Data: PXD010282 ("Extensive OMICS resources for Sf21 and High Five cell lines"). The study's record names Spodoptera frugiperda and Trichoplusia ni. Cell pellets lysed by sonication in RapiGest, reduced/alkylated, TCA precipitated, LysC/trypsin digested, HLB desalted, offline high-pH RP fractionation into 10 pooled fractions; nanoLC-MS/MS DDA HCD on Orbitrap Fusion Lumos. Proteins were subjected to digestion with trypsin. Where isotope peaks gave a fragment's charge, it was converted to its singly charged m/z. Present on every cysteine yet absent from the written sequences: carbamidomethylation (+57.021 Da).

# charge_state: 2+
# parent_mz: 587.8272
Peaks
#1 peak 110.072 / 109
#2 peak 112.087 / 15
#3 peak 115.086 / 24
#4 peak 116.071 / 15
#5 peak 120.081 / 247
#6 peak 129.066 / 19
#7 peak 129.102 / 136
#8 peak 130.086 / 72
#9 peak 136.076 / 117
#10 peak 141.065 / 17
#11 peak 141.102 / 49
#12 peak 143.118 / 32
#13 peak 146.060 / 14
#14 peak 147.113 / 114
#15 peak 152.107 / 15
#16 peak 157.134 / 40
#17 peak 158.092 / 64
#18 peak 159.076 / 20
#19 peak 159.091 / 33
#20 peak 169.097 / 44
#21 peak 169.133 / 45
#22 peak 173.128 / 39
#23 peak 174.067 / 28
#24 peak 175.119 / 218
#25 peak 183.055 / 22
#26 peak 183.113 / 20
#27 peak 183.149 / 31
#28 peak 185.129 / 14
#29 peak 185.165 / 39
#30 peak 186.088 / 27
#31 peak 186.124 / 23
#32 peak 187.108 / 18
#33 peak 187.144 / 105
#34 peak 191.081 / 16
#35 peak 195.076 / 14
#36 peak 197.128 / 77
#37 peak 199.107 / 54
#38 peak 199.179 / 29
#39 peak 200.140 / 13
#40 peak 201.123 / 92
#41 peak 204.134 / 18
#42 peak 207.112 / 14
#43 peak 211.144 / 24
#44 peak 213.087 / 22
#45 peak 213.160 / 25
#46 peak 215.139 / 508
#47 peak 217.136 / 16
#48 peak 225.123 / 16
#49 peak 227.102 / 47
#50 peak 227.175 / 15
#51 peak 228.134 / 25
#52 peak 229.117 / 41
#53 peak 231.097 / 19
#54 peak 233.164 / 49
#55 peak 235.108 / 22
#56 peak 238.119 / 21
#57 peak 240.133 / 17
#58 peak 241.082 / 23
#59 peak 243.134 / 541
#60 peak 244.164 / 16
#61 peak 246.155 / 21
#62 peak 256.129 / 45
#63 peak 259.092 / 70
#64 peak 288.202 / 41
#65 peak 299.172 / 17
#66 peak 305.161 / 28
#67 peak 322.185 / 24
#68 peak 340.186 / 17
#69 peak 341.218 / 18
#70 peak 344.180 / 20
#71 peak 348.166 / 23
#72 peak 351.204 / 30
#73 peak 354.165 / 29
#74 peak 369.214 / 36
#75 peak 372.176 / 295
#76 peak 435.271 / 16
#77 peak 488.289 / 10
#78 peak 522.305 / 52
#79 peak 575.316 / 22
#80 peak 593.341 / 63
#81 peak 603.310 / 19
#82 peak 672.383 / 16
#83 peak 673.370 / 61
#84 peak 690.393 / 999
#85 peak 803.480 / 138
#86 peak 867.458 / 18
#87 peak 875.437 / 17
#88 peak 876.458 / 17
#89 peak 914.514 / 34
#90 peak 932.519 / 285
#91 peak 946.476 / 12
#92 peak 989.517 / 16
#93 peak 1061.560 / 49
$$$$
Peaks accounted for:
mz,ion
175.119,y_1
322.185,y_2
435.271,y_3
522.305,y_4
593.341,y_5
690.393,y_6
803.480,y_7
932.519,y_8
1061.560,y_9
243.134,b_2
372.176,b_3
158.092,y_1-NH3
305.161,y_2-NH3
672.383,y_6-H2O
673.370,y_6-NH3
914.514,y_8-H2O
225.123,b_2-H2O
354.165,b_3-H2O
215.139,a_2
344.180,a_3
141.065,AS-H2O internal
141.102,PA-CO internal
159.076,AS internal
169.097,PA internal
173.128,SL-CO internal
183.113,SL-H2O internal
183.149,LP-CO internal
201.123,SL internal
211.144,LP internal
231.097,EE-CO internal
238.119,PAS-H2O internal
241.082,EE-H2O internal
256.129,PAS internal
259.092,EE internal
340.186,ELP internal
369.214,LPAS internal
112.087,immonium R-NH3
120.081,immonium F
Best candidate: LEELPASLFR
Posterior probability: 0.99
Explained intensity: 70%; Measured neutral mass: 1173.640 Da; Order not fixed by the main ion series: none